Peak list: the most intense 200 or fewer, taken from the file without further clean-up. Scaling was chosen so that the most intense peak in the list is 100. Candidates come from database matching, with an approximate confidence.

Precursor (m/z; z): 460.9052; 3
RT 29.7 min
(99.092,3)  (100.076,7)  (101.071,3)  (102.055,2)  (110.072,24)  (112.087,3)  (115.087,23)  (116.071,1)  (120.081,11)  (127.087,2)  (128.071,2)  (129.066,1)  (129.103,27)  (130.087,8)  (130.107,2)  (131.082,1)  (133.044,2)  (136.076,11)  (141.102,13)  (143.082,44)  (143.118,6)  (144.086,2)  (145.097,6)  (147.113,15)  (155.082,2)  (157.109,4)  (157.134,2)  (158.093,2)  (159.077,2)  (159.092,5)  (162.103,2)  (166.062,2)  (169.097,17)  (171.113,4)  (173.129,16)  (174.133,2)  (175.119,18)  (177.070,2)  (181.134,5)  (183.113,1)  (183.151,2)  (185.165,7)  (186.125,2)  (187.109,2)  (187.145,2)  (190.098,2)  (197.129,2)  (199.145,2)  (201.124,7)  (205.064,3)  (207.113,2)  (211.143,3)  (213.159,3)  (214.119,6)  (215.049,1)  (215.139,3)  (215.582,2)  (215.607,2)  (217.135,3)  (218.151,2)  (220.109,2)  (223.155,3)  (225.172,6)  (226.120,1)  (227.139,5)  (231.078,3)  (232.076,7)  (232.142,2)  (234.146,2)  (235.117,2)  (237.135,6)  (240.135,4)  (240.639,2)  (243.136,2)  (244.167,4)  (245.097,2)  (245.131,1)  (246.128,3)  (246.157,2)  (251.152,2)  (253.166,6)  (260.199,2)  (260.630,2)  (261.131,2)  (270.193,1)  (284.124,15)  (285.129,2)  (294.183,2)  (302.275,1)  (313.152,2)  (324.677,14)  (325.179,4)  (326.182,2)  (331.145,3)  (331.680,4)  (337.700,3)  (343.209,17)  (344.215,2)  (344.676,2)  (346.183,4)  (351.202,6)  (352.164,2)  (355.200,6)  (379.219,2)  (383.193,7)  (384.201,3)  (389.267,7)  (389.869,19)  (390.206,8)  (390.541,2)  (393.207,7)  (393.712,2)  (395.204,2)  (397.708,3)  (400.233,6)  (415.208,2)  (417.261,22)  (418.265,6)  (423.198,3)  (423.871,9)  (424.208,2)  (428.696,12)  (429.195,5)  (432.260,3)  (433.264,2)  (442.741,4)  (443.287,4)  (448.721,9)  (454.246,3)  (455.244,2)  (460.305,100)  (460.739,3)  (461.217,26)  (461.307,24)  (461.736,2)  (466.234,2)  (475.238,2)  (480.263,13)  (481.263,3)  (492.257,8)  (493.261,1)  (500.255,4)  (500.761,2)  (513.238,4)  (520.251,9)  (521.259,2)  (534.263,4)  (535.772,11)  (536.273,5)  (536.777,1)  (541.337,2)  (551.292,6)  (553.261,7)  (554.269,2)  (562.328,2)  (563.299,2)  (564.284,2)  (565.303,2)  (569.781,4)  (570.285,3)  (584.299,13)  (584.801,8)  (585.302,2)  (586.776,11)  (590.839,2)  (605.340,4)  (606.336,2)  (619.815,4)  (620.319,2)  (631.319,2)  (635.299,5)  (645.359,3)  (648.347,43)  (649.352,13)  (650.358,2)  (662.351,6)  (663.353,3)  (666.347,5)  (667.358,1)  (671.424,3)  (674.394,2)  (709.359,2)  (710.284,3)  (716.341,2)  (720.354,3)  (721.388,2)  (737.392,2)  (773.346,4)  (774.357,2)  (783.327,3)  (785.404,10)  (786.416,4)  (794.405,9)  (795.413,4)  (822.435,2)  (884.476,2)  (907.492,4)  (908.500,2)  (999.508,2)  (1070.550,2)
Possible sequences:
  AAAPADVHPAYAAR | very strong
PTMs: none
Calculated mass: 1379.6946 Da
Precursor error: -0.6 ppm
Backbone bonds with an ion: 10 of 13
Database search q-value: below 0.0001
From protein: Uncharacterized protein (Esi_0006_0120, D8LQH9)
Residues the ladder does not order: A10-A12
Assigned peaks: 175.119 (y(1)); 246.157 (y(2)); 551.292 (y(5)); 648.347 (y(6)); 324.677 (y(6)++); 785.404 (y(7)); 393.207 (y(7)++); 884.476 (y(8)); 442.741 (y(8)++); 999.508 (y(9)); 500.255 (y(9)++); 535.772 (y(10)++); 584.299 (y(11)++); 389.869 (y(11)+++); 619.815 (y(12)++); 143.082 (b(2)); 214.119 (b(3)); 157.109 (y(1)-H2O); 158.093 (y(1)-NH3); 534.263 (y(5)-NH3); 631.319 (y(6)-NH3); 115.087 (a(2)); 186.125 (a(3)); 240.135 (internal AAP); 284.124 (internal PAD); 352.164 (internal DVH); 383.193 (internal PADV); 423.198 (internal ADVH); 520.251 (internal PADVH); 110.072 (immonium H); 112.087 (immonium R-NH3); 136.076 (immonium Y); 144.086 (b(2) iso1); 285.129 (internal PAD iso1); 325.179 (y(6)++ iso1); 390.206 (y(11)+++ iso1); 390.541 (y(11)+++ iso2); 393.712 (y(7)++ iso1); 500.761 (y(9)++ iso1); 536.273 (y(10)++ iso1); 536.777 (y(10)++ iso2); 584.801 (y(11)++ iso1); 585.302 (y(11)++ iso2); 620.319 (y(12)++ iso1); 649.352 (y(6) iso1); 650.358 (y(6) iso2)
Looks chimeric with: M(ox)GYSDGFK/2 at m/z 460.69, with 147.113 (y(1)); 205.064 (b(2)); 294.183 (y(2)); 351.202 (y(3)); 466.234 (y(4)); 553.261 (y(5)); 773.346 (y(7))

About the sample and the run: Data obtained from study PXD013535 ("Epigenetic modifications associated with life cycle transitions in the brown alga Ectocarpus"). Source species: Ectocarpus siliculosus. Conditions of this sample: strain: Ec32; material: histones from isolated nuclei; extract: acid-extracted histones, SDS-PAGE gel band, protease digest. Cleavage enzyme: trypsin. These are HCD spectra acquired on Q Exactive HF-X.